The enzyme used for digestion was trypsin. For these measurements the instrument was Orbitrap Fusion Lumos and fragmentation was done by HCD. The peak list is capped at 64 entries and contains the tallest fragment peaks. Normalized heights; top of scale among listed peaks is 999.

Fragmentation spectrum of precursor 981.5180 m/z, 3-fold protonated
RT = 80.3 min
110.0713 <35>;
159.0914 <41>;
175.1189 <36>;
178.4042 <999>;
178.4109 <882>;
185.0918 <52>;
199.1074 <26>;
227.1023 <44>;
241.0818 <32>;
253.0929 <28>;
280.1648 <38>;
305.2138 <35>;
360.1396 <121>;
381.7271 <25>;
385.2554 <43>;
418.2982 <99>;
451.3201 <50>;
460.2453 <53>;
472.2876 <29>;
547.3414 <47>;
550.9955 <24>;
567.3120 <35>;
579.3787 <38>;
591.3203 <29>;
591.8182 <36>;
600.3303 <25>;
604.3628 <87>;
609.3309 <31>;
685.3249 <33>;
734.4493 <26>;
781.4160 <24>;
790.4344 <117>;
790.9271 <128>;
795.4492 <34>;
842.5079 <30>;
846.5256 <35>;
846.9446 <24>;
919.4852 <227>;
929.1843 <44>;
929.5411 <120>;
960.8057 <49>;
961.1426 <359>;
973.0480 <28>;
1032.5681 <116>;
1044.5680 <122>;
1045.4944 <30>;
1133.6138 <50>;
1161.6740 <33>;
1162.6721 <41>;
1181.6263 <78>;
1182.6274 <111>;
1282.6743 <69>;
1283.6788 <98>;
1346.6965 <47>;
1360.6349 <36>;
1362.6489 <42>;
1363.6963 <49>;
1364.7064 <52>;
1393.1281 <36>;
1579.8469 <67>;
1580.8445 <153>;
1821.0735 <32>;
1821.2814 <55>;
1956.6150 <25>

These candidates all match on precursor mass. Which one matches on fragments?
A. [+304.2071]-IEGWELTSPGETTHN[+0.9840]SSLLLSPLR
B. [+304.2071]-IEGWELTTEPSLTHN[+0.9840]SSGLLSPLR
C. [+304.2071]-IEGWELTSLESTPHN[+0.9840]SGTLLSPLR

Candidate B: [+304.2071]-IEGWELTTEPSLTHN[+0.9840]SSGLLSPLR. For the b and y ions, the match counts are 10 for A, 18 for B and 10 for C.

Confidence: 99%
Fragment annotation: 919.4852 is b5; 1044.5680 is y10; 929.5411 is y9; 790.4344 is b4; 1032.5681 is b6; 1182.6274 is y11 isotope; 418.2982 is b1; 1283.6788 is y12 isotope; 604.3628 is b3; 1181.6263 is y11; 1282.6743 is y12; 1579.8469 is y15; 1364.7064 is b9 isotope; 1133.6138 is b7; 1363.6963 is b9; 547.3414 is b2; 385.2554 is y3; 159.0914 is Imm-W; 175.1189 is y1; 591.8182 is y11^2+ isotope; 305.2138 is whole tag; 110.0713 is Imm-H; 842.5079 is y8; 472.2876 is y4; 591.3203 is y11^2+; 781.4160 is y15-18^2+